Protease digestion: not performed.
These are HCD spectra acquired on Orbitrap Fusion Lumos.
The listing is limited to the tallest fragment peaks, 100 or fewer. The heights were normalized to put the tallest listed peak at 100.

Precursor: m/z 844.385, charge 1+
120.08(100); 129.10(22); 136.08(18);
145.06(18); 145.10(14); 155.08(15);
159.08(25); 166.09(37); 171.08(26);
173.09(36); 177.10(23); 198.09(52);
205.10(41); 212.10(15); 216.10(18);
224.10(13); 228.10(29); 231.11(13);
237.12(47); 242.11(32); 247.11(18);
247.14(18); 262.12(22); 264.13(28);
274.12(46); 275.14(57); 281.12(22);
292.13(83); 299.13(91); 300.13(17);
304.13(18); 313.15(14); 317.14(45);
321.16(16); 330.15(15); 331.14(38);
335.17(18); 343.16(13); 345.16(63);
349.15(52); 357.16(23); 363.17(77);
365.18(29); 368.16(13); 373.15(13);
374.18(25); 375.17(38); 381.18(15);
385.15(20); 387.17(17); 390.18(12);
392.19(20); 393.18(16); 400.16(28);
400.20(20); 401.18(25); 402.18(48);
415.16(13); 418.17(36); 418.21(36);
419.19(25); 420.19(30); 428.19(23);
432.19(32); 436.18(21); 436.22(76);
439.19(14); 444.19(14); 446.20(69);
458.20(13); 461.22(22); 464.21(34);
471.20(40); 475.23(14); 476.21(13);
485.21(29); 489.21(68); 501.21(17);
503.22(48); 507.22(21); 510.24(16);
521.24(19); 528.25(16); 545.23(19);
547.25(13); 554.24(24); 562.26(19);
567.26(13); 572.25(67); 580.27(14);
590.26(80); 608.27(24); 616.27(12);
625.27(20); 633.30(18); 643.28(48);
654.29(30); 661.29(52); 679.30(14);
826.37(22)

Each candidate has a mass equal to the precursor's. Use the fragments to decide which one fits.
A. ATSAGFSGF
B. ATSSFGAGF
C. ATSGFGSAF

Answer: C

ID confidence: high
Peak identities: 120.08 is immonium F, 145.10 is a2, 166.09 is y1, 173.09 is b2, 198.09 is internal GSA-H2O, 216.10 is internal GSA, 237.12 is y2, 262.12 is internal GFG, 274.12 is internal SGF-H2O, 292.13 is internal SGF, 299.13 is b4-H2O, 317.14 is b4, 349.15 is internal SGFG, 363.17 is y4-H2O, 381.18 is y4, 393.18 is internal TSGF, 436.22 is a5, 446.20 is b5-H2O, 464.21 is b5, 503.22 is b6-H2O, 510.24 is y5-H2O, 521.24 is b6, 567.26 is y6-H2O, 580.27 is a7, 590.26 is b7-H2O, 608.27 is b7, 654.29 is y7-H2O, 661.29 is b8-H2O, 679.30 is b8, 826.37 is p-H2O